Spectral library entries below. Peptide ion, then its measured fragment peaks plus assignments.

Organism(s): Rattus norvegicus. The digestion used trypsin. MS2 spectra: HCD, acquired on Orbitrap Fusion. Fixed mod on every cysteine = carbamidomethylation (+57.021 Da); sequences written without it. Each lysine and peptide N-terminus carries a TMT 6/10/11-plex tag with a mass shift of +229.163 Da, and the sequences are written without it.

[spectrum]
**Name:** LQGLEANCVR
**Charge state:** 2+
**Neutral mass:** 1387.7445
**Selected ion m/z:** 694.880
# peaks
132.077=20
133.043=72 [Imm-C(cam)]
142.097=27
143.118=31 [int(GL-CO)]
158.092=92 [y1-NH3]
171.113=18 [int(GL)]
173.150=40
175.119=372 [y1]
175.156=20
176.160=44
186.087=65 [int(QG)]
186.153=53
188.160=76
229.186=23
230.170=1000 [cleaved tag]
232.111=114 [int(CV-CO)]
238.082=18
243.134=37 [int(LE)]
248.181=22
254.150=25
255.109=36
257.161=70 [y2-NH3]
260.106=38 [int(CV)]
274.187=85 [y2]
275.081=61 [int(NC)]
282.145=33 [int(GLE-H2O)]
283.140=19
297.119=38 [int(EAN-H2O)]
299.171=69 [int(QGL)]
300.155=29 [int(GLE)]
309.156=28
315.130=25 [int(EAN)]
315.259=335 [a1]
321.213=23
326.183=21
336.167=19
337.151=21
343.255=373 [b1]
346.118=61 [int(ANC)]
354.178=26
360.281=31
366.141=24
374.150=22 [int(NCV)]
385.735=24
400.165=29
410.204=31
411.188=51
417.192=120 [y3-NH3]
420.188=19
428.214=49 [int(QGLE)]
434.218=75 [y3]
443.318=74 [a2]
471.313=238 [b2]
475.160=18 [int(EANC)]
482.225=33
500.341=26 [a3]
512.785=34
514.208=28
528.335=353 [b3]
531.235=119 [y4-NH3]
548.261=61 [y4]
558.290=47
596.268=20
602.272=31 [y5-NH3]
613.294=19
613.424=165 [a4]
619.298=372 [y5]
641.419=349 [b4]
649.376=55
685.876=24 [p-H2O^2+]
686.368=61 [p-NH3^2+]
731.314=19 [y6-NH3]
742.467=102 [a5]
748.341=107 [y6]
753.435=22 [b5-NH3]
756.298=24
770.462=545 [b5]
813.504=33 [a6]
841.498=260 [b6]
858.525=19
861.424=70 [y7]
901.420=38 [y8-NH3]
910.520=20
918.446=336 [y8]
927.547=50 [a7]
955.541=281 [b7]
1024.563=85
1028.494=90 [y9-H2O]
1029.478=176 [y9-NH3]
1046.504=365 [y9]
1087.576=95 [a8]
1115.572=75 [b8]
1140.615=21
1159.588=211
1213.600=96
1216.609=99
1230.625=509
1231.624=512
1233.635=381
1234.632=401
Match probability: 0.99

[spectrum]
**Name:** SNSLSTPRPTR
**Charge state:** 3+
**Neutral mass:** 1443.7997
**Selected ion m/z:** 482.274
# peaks
140.082=56
157.061=53
158.092=118 [y1-NH3]
173.149=53
175.119=493 [y1]
181.599=48
186.153=46
202.082=84 [int(NS)]
212.139=87
230.170=612 [cleaved tag]
235.650=54
237.134=138
245.645=72
248.181=551
254.161=67 [int(PR)]
255.145=63
258.161=84
273.212=47
289.114=45
305.177=141 [y5-NH3^2+]
313.187=103
313.690=119 [y5^2+]
316.218=49
317.202=91 [b1]
333.223=52
338.182=48
344.213=127
355.209=94 [y3-H2O]
356.193=218 [y3-NH3]
365.239=108
369.217=91
369.718=133
373.220=459 [y3]
376.276=242
386.178=59
403.250=42 [a2]
407.730=43 [y7^2+]
431.245=396 [b2]
450.273=45
452.262=53 [int(TPRP)]
463.308=47
464.272=47 [y8^2+]
464.308=51
466.267=43
467.599=251
470.272=114
471.314=46
472.270=49
473.283=54
476.271=76 [p-H2O^3+]
485.776=86
490.282=277 [a3]
492.302=54
495.267=44
500.267=138 [b3-H2O]
505.318=58
507.788=64 [y9^2+]
512.294=79 [y4-NH3]
517.273=54
518.277=1000 [b3]
522.803=43
536.802=49 [b8^2+]
543.810=52
550.812=80
560.361=60
564.810=93 [y10^2+]
566.340=77
584.351=65
592.319=98
598.828=48
602.372=68
603.368=130 [a4]
608.326=120
609.346=632 [y5-NH3]
613.349=45 [b4-H2O]
621.854=79
622.330=72
626.372=57 [y5]
631.362=264 [b4]
635.336=64
643.375=57
643.844=206
644.344=248
645.380=46
658.352=50
666.367=110
700.383=235 [b5-H2O]
706.311=51
707.313=69
710.394=164 [y6-NH3]
718.394=265 [b5]
753.399=115
754.418=58
761.405=83
772.430=58
797.426=366 [y7-NH3]
814.450=54 [y7]
819.442=53 [b6]
910.509=55 [y8-NH3]
997.542=64 [y9-NH3]
Match probability: 0.99

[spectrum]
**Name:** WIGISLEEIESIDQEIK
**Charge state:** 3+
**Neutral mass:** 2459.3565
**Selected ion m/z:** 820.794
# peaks
120.081=80
136.076=80
159.091=44 [Imm-W]
171.076=29
173.128=231 [int(IS-CO)]
173.149=41
175.119=33
175.156=30
181.061=40
183.113=26 [int(IS-H2O)]
183.149=26
188.159=32
197.128=86
199.071=69 [int(ES-H2O)]
201.123=87 [int(IS)]
212.103=47
213.087=38
215.139=146 [int(LE-CO)]
217.082=32 [int(ES)]
225.123=25 [int(LE-H2O)]
226.082=26
229.118=33 [int(ID)]
230.113=37 [int(QE-CO)]
230.170=522 [cleaved tag]
240.098=58 [int(QE-H2O)]
240.134=28
241.082=148 [int(EE-H2O)]
243.134=155 [int(LE)]
244.093=96 [int(DQ)]
248.181=64
258.108=68 [int(QE)]
259.092=139 [int(EE)]
266.150=28
278.113=28
294.144=25
295.140=27
312.155=108 [int(SLE-H2O)]
316.150=37 [int(SID)]
326.171=31
330.166=125 [int(SLE)]
331.254=29
339.167=29
340.151=28
354.166=61 [int(LEE-H2O)]
356.109=48
357.177=56 [int(IDQ)]
359.249=29 [y1-NH3]
364.729=46 [y4-H2O^2+]
370.737=30
372.177=90 [int(LEE)]
373.136=71 [int(DQE)]
376.276=1000 [y1]
384.735=220
388.255=87 [a1]
393.740=74
410.229=27
416.250=331 [b1]
427.278=49
441.198=55
441.276=191
447.314=32
459.209=56 [int(SLEE)]
488.357=31
489.360=673 [y2]
491.304=26
501.339=38 [a2]
504.335=88
514.803=46
529.334=301 [b2]
575.372=43
577.288=29
586.356=508 [b3]
600.393=89 [y3-H2O]
618.403=292 [y3]
671.445=133 [a4]
676.421=70
699.440=590 [b4]
728.449=42 [y4-H2O]
729.435=259 [y4-NH3]
746.462=281 [y4]
758.476=36 [a5]
768.461=419 [b5-H2O]
786.472=701 [b5]
844.463=35 [y5-NH3]
860.541=26
861.488=409 [y5]
871.560=46 [a6]
881.545=162 [b6-H2O]
899.555=274 [b6]
974.572=104 [y6]
1000.604=62 [a7]
1028.598=543 [b7]
1061.604=147 [y7]
1129.644=56 [a8]
1139.633=26 [b8-H2O]
1157.640=679 [b8]
1190.644=54 [y8]
1270.722=59 [b9]
1399.768=26 [b10]
1468.787=57 [b11-H2O]
Match probability: 0.99